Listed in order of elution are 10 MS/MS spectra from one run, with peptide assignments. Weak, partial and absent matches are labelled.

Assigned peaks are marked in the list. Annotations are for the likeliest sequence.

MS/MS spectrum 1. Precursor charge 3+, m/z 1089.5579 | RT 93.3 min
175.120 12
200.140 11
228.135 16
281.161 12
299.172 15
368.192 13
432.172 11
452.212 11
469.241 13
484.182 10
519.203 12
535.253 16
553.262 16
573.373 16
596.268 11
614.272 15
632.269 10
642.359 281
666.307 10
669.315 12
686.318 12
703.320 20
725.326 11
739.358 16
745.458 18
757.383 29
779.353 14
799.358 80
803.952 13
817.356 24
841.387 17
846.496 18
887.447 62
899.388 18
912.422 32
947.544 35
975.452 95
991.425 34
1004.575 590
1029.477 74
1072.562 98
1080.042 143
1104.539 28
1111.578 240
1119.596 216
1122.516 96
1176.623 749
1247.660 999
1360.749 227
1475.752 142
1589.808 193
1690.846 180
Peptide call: unidentified

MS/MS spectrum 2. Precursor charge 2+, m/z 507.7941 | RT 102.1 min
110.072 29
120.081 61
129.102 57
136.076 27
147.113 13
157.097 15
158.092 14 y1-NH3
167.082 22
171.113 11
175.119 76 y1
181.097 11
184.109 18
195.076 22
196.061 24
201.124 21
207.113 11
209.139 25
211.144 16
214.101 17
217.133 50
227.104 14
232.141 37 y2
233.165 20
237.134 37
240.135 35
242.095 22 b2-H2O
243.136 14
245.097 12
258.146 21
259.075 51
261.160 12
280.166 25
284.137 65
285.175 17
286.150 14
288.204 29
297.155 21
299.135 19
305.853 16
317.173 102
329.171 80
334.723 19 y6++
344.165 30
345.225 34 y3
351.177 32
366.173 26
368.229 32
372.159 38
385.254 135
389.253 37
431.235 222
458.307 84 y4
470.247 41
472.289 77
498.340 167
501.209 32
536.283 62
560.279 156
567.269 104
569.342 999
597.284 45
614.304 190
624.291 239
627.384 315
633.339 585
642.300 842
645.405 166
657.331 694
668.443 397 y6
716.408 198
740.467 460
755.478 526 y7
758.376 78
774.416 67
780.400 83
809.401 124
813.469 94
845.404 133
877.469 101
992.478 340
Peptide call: QMSPLLLGR
Est. probability: 85%
Not ruled out: none
Formula: C44H79N13O12S | Bond coverage: 6 of 8 | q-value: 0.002 | Source protein: Peptidase domain-containin Ubiquilin-4 (BN1205_095700, A0A125YU42) | Location: 40-48 | Order taken from the database: Q1-M2, P4-L5
Probably co-isolated: HVGGFSGPFPM(+15.99)TLR, 3+, precursor 506.92. Ions: 237.13 is b2, 288.20 is y2, 351.18 is b4, 389.25 is y3, 536.28 is y4, 633.34 is y5, 642.30 is b7

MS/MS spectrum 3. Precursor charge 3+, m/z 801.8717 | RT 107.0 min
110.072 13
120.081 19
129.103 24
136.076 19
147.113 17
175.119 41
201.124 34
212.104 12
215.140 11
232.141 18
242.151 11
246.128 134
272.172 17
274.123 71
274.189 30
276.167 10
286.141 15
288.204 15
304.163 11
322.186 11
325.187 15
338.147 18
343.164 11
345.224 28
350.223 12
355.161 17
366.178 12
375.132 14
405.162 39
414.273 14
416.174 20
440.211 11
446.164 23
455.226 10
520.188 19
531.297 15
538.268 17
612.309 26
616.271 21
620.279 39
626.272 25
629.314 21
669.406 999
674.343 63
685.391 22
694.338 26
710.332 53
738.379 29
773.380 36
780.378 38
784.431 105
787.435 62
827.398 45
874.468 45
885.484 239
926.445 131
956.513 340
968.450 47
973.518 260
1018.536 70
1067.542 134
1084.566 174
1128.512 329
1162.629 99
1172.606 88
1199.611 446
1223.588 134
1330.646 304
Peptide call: unknown

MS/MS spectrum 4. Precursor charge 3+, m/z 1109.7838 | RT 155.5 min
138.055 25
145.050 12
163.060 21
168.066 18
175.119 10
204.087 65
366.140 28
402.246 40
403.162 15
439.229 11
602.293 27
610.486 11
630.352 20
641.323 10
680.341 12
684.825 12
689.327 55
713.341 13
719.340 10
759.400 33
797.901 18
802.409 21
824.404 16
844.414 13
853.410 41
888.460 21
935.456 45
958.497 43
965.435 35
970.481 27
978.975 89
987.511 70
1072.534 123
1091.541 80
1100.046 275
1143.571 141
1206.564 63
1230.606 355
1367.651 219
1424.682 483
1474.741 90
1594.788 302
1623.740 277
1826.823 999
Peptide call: unidentified
Several fragments fit a peptide of similar m/z: FLSFQGLGHSANAQELDQVR, 2+, precursor 1109.06. Ions: 175.12 is y1, 402.25 is y3, 680.34 is b6, 759.40 is y6, 958.50 is y8, 987.51 is b9, 1072.53 is y9, 1143.57 is y10, 1230.61 is y11, 1424.68 is y13, 1594.79 is y15

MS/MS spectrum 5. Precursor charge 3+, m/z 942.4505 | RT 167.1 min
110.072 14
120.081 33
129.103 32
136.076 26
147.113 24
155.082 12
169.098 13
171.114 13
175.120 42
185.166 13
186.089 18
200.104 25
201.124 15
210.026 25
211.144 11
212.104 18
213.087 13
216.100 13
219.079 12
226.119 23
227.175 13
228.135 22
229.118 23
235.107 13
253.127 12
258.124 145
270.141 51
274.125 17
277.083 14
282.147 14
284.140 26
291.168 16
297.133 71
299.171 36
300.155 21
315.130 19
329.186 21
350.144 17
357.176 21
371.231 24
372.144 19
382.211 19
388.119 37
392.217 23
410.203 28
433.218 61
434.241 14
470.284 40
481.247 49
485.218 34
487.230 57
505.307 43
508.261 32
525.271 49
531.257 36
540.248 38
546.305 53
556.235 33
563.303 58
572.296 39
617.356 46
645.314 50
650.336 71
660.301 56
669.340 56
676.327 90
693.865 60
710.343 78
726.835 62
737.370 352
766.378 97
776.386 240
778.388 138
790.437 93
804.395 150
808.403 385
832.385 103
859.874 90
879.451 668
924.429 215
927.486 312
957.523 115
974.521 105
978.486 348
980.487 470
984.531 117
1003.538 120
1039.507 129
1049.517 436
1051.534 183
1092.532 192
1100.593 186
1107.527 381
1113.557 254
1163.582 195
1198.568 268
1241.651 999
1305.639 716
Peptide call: unassigned

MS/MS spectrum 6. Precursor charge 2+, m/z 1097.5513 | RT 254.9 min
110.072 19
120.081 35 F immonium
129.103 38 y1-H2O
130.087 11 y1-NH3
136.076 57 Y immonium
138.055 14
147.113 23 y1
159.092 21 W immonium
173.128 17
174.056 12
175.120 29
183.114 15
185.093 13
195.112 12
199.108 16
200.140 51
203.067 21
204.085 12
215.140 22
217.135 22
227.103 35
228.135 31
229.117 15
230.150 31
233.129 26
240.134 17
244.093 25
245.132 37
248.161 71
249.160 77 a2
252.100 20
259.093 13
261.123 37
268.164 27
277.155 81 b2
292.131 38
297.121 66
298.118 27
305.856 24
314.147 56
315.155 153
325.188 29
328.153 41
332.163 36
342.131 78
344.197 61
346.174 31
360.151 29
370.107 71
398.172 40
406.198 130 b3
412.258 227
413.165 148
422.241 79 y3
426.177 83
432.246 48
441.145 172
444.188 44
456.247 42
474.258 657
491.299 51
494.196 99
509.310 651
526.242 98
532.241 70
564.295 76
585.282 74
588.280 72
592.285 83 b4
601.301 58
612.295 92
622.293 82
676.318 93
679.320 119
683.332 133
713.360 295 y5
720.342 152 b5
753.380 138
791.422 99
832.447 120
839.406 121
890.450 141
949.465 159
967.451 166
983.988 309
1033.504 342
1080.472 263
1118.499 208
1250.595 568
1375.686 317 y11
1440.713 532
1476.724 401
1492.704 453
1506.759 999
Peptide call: YLEWQVIEGTYVYQFQK
Est. probability: 45%
Not ruled out: none
Probably co-isolated: NLPEDAIHTMIENLQPETK, 2+, precursor 1097.05. Ions: 228.14 is b2, 248.16 is y2, 325.19 is b3, 474.26 is y4, 753.38 is b7, 1440.71 is y12

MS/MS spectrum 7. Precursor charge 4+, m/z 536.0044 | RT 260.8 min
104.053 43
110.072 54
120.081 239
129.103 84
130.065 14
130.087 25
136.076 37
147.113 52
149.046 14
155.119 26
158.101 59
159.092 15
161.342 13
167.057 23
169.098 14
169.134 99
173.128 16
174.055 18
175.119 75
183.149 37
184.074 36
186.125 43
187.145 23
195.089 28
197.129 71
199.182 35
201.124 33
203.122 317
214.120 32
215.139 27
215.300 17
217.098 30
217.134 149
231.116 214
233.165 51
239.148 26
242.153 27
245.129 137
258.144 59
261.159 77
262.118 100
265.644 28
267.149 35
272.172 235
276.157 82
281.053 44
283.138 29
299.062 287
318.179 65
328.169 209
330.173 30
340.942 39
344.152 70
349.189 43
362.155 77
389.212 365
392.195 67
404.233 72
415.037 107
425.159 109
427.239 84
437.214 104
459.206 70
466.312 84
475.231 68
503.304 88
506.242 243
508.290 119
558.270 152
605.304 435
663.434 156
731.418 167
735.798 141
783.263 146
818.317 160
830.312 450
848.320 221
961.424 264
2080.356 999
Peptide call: not identified

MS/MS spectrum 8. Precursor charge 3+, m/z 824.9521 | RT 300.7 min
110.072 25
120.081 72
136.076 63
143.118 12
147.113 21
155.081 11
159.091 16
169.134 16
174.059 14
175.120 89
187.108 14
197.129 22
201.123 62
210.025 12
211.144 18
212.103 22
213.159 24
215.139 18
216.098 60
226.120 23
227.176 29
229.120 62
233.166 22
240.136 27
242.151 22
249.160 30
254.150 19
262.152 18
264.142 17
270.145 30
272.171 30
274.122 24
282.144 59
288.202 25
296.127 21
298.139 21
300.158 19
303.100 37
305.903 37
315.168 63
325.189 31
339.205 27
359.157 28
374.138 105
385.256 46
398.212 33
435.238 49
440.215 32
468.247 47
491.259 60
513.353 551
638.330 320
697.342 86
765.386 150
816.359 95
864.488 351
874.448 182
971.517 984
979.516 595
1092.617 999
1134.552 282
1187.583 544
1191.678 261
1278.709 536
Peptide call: unidentified
Several fragments fit a peptide of similar m/z: EVAASVLDLLFTQSR, 2+, precursor 824.95. Ions: 175.12 is y1, 229.12 is b2, 262.15 is y2, 300.16 is b3, 491.26 is y4, 638.33 is y5, 864.49 is y7, 979.52 is y8, 1191.68 is y10, 1278.71 is y11

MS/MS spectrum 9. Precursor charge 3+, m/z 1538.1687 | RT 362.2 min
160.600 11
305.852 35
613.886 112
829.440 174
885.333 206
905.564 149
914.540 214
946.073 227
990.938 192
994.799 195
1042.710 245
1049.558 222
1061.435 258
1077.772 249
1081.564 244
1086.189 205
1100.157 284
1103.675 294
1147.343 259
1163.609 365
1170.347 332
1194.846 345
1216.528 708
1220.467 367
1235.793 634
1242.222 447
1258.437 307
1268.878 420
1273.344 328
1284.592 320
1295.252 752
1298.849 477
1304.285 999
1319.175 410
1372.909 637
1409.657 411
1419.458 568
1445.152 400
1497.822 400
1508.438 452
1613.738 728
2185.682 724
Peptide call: no peptide assigned

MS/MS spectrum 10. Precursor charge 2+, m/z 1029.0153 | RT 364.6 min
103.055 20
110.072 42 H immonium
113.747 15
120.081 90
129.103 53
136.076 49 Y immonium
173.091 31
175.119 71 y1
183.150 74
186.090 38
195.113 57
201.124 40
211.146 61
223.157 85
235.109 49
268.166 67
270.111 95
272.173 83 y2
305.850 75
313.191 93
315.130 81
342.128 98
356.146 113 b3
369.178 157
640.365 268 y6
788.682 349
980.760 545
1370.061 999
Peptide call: MSHPDYRM(+15.99)NLRPLGTPR
Est. probability: 45%
Not ruled out: M(+15.99)SHPDYRMNLRPLGTPR - 15%
The doubt is over which residue is modified.

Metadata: The study covers Homo sapiens and Toxoplasma gondii RH. Infected human fibroblasts were lysed in cell lysis buffer. Proteins were stacked on a NuPAGE gel and digested in-gel with trypsin. NanoLC-MS/MS used a 200 cm µPAC column, a 360-min gradient and a Q Exactive HF. The sample: strain: RH AP2XII-1 mAID / AP2XI-2 mAID; material: infected human foreskin fibroblast cells; genotype: AP2XII-1 and AP2XI-2 conditional double knockdown (auxin-inducible degron); treatment: indole-3-acetic acid (AP2 depletion); time: 48 h; medium: DMEM with 10% fetal bovine serum. Protein cleavage by trypsin. The measurements were made on Q Exactive HF.